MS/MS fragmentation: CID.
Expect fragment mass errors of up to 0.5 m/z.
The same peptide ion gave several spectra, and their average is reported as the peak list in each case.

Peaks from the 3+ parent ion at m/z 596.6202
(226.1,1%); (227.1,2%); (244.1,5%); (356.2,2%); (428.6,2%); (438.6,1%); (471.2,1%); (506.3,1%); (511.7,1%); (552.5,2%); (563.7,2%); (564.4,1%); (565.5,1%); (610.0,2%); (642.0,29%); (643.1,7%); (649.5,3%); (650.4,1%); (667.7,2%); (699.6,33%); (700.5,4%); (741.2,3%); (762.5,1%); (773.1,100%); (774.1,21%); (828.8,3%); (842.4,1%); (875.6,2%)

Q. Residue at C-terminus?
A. The residue is lysine (K).

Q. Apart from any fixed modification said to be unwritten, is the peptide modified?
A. Yes. Modification list: oxidation on M7.

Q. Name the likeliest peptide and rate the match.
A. DQFDPYM(+15.99)LLFHAFK
ID confidence: 99%
Runners-up: none

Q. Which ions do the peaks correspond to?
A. b2 at 244.1; y10^3 at 428.6; b4 at 506.3; y10^2 at 642.0; y5 at 649.5; y5 13C at 650.4; y11^2 at 699.6; y12^2 at 773.1; y7 at 875.6